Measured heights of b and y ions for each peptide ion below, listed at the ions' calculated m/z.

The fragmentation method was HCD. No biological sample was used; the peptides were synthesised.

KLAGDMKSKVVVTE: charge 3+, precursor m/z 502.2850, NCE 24
148.060: 67 "y1"
242.186: 4 "b2"
249.108: 73 "y2"
348.177: 6 "y3"
372.707: 2 "b7^2"
445.271: 3 "y8^2"
480.271: 2 "b9^2"
485.272: 68 "b5"
510.792: 100 "y9^2"
529.805: 5 "b10^2"
579.339: 20 "b11^2"
596.816: 2 "y11^2"
616.312: 5 "b6"
628.873: 84 "b12^2"
632.334: 23 "y12^2"
674.408: 2 "y6"
679.397: 57 "b13^2"
688.876: 39 "y13^2"
761.440: 12 "y7"

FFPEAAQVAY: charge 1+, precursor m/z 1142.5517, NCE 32
182.081: 17 "y1"
253.118: 22 "y2"
295.144: 45 "b2"
352.187: 10 "y3"
392.197: 10 "b3"
521.239: 29 "b4"
551.282: 19 "y5"
592.277: 68 "b5"
622.320: 12 "y6"
663.314: 100 "b6"
791.372: 65 "b7"
848.415: 56 "y8"
890.441: 43 "b8"

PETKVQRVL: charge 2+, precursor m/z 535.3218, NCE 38
132.102: 3 "y1"
227.103: 49 "b2"
328.150: 12 "b3"
387.271: 9 "y3"
420.240: 11 "b7^2"
422.274: 11 "y7^2"
469.775: 8 "b8^2"
515.330: 35 "y4"
614.398: 62 "y5"
742.493: 36 "y6"
843.541: 100 "y7"
972.584: 41 "y8"

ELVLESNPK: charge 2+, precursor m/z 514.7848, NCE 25
147.113: 2 "y1"
243.134: 48 "b2"
244.166: 10 "y2"
342.202: 17 "b3"
344.187: 15 "y6^2"
358.208: 5 "y3"
393.721: 17 "y7^2"
445.241: 42 "y4"
450.263: 1 "y8^2"
455.286: 2 "b4"
574.283: 78 "y5"
584.329: 1 "b5"
671.361: 1 "b6"
687.367: 100 "y6"
786.436: 51 "y7"
899.520: 1 "y8"

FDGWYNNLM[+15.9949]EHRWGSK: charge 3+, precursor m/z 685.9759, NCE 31
147.113: 23 "y1"
263.103: 61 "b2"
320.124: 39 "b3"
477.246: 22 "y4"
580.287: 23 "y9^2"
633.347: 23 "y5"
637.309: 22 "y10^2"
694.330: 54 "y11^2"
770.406: 35 "y6"
775.862: 100 "y12^2"
868.902: 22 "y13^2"
897.412: 83 "y14^2"
899.448: 10 "y7"
954.926: 40 "y15^2"
955.407: 43 "b15^2"

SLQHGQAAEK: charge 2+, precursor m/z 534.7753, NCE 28
147.113: 45 "y1"
201.123: 32 "b2"
276.155: 14 "y2"
329.182: 10 "b3"
347.193: 12 "y3"
370.688: 19 "y7^2"
418.230: 13 "y4"
434.717: 23 "y8^2"
466.241: 11 "b4"
491.259: 20 "y9^2"
523.262: 11 "b5"
603.310: 51 "y6"
651.321: 12 "b6"
722.358: 26 "b7"
740.369: 100 "y7"
793.395: 20 "b8"
868.427: 30 "y8"
922.438: 35 "b9"

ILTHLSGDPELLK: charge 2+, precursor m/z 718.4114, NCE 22
147.113: 11 "y1"
465.282: 15 "b4"
554.803: 22 "y10^2"
578.366: 17 "b5"
599.376: 100 "y5"
605.327: 76 "y11^2"
665.398: 14 "b6"
837.446: 60 "b8"
858.457: 68 "y8"
971.541: 15 "y9"

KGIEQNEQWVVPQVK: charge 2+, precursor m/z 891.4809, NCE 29
147.113: 6 "y1"
186.124: 1 "b2"
246.181: 11 "y2"
299.208: 2 "b3"
374.240: 4 "y3"
428.250: 4 "b4"
428.258: 4 "y7^2"
471.293: 100 "y4"
556.309: 2 "b5"
557.270: 4 "b9^2"
570.361: 12 "y5"
606.804: 4 "b10^2"
656.338: 2 "b11^2"
669.429: 3 "y6"
670.352: 2 "b6"
768.894: 1 "b13^2"
799.394: 5 "b7"
818.428: 1 "b14^2"
927.453: 8 "b8"
983.567: 2 "y8"
1112.610: 1 "y9"
1113.532: 9 "b9"
1212.601: 18 "b10"
1226.653: 3 "y10"
1311.669: 42 "b11"
1354.711: 3 "y11"
1483.754: 2 "y12"
1536.781: 1 "b13"
1635.849: 1 "b14"
1653.859: 1 "y14"

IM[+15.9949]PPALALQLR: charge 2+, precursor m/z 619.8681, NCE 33
175.119: 1 "y1"
261.127: 12 "b2"
288.203: 1 "y2"
358.180: 1 "b3"
416.262: 1 "y3"
441.282: 17 "y8^2"
489.808: 100 "y9^2"
526.269: 1 "b5"
529.346: 3 "y4"
563.326: 1 "y10^2"
600.383: 5 "y5"
713.467: 5 "y6"
784.504: 6 "y7"
881.557: 15 "y8"
978.609: 64 "y9"

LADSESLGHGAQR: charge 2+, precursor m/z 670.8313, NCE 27
175.119: 25 "y1"
185.128: 16 "b2"
300.155: 23 "b3"
431.236: 59 "y4"
521.257: 87 "y10^2"
568.295: 41 "y5"
578.771: 95 "y11^2"
614.289: 58 "y12^2"
625.316: 100 "y6"
738.401: 43 "y7"
825.433: 61 "y8"
910.427: 20 "b9"
954.475: 28 "y9"
967.448: 15 "b10"
1041.507: 24 "y10"
1156.534: 44 "y11"
1166.544: 15 "b12"

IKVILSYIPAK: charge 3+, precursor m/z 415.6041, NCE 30
147.113: 89 "y1"
218.150: 25 "y2"
242.186: 7 "b2"
315.203: 100 "y3"
341.255: 5 "b3"
428.287: 22 "y4"
591.350: 8 "y5"
678.382: 18 "y6"
817.518: 7 "b7"